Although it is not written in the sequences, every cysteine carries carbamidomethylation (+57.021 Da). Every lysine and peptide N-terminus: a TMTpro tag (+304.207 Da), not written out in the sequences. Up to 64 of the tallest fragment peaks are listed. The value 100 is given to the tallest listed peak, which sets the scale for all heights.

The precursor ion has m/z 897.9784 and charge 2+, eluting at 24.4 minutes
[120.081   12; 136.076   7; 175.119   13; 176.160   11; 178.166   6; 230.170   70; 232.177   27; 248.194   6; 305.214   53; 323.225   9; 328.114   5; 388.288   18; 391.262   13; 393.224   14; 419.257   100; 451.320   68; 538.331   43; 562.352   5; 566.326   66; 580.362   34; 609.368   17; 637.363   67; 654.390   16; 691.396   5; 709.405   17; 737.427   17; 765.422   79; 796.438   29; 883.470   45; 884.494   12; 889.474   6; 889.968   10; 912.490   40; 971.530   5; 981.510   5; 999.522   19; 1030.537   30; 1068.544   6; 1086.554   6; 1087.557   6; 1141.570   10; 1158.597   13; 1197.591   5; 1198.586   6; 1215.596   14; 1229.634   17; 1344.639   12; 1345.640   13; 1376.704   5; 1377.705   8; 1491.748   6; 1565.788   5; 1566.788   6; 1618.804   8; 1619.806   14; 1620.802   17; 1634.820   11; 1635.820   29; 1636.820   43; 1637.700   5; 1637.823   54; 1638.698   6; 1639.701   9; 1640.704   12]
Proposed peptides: {"NFAQFSSEEK": "99%"}
Mods: only the fixed ones | Theoretical neutral mass: 1793.9445 Da | Precursor mass error: -1.3 ppm | Species: Mus musculus | Precursor neutral mass: 1793.942 Da | Order taken from the database: none
Fragment matches:
y1: 451.320
y2: 580.362
y3: 709.405
y4: 796.438
y5: 883.470
y6: 1030.537
y7: 1158.597
y8: 1229.634
y9: 1376.704
b1: 419.257
b2: 566.326
b3: 637.363
b4: 765.422
b5: 912.490
b6: 999.522
b7: 1086.554
b8: 1215.596
b9: 1344.639
y2-H2O: 562.352
y3-H2O: 691.396
y7-NH3: 1141.570
b6-H2O: 981.510
b7-H2O: 1068.544
b8-H2O: 1197.591
a1: 391.262
a2: 538.331
a3: 609.368
a4: 737.427
a5: 884.494
a6: 971.530
prec-NH3++: 889.474
Imm-F: 120.081
tag ion: 305.214
prec-NH3++ M+1: 889.968
b7 M+1: 1087.557
b8-H2O M+1: 1198.586
b9 M+1: 1345.640
y9 M+1: 1377.705

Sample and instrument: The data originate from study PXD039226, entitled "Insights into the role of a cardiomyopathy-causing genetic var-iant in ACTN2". Material from Mus musculus was analysed. Recorded for this sample: strain: C57BL/6J; material: embryonic heart ventricle; time: embryonic day 15.5; multiplexed genotypes: wild type and homozygous Actn2 p.Met228Thr (6 each). Proteolysis was carried out with trypsin. The data come from Q Exactive HF.